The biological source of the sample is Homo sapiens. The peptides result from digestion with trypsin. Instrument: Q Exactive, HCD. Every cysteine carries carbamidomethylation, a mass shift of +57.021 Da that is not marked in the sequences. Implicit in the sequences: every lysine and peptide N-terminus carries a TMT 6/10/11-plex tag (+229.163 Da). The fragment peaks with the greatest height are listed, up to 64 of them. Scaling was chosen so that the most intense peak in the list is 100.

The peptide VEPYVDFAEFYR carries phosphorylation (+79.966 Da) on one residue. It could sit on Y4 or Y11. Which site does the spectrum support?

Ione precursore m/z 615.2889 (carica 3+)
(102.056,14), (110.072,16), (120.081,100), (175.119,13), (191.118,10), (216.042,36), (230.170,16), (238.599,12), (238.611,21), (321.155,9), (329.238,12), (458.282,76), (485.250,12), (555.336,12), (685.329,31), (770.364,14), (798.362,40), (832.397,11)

The ions y3 at 485.250, y5 at 685.329 and b4 at 798.362 fit Y4 and not Y11. Y4 carries the modification: VEPY(ph)VDFAEFYR.

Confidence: 0.99
Labelled peaks:
mz,ion
102.06,E immonium
120.08,F immonium
175.12,y1
216.04,Y(ph) immonium
230.17,whole tag
321.16,y2-NH3
329.24,b1
458.28,b2
485.25,y3
555.34,b3
685.33,y5
770.36,a4
798.36,b4
832.40,y6